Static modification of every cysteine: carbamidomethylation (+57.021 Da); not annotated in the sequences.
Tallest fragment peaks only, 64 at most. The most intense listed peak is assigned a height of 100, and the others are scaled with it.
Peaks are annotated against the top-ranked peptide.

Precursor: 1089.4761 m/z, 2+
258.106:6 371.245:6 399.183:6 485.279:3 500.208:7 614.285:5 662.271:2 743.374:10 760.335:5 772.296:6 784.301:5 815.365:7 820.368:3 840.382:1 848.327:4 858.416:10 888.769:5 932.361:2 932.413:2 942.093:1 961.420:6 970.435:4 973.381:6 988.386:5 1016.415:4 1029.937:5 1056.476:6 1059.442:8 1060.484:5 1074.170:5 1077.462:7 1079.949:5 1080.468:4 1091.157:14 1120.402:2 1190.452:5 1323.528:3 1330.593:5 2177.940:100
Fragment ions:
y3: 371.245
y4: 485.279
y6: 743.374
b2: 258.106
b8: 848.327
y7-NH3: 840.382
y9-NH3: 1056.476
b9-NH3: 932.361
b10-H2O: 988.386
precursor-H2O++: 1080.468
precursor: 2177.940
Proposed peptides:
* EQSSEASETGVSENEENPVR | 90%
Elemental formula: C85H136N26O41; Precursor error: +0.9 ppm; Protein match: Sister chromatid cohesion protein PDS5 homolog A (Pds5a, Q6A026); Taxon: Mus musculus; Measured neutral mass: 2176.938 Da; Residues the ladder does not order: E1-Q2, S3-E8, T9-N14, P18-R20

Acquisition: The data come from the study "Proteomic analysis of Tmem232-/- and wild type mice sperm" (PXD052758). In terms of species, the sample is from Mus musculus. Experimental condition: material: sperm from caudal epididymis; time: 8 weeks old; multiplexed genotypes: Tmem232 knockout and wild type. Proteins were cut into peptides with trypsin. Instrument for these spectra: timsTOF Pro. Multiply charged fragments may be listed at their singly charged m/z, since the data were charge-deconvoluted.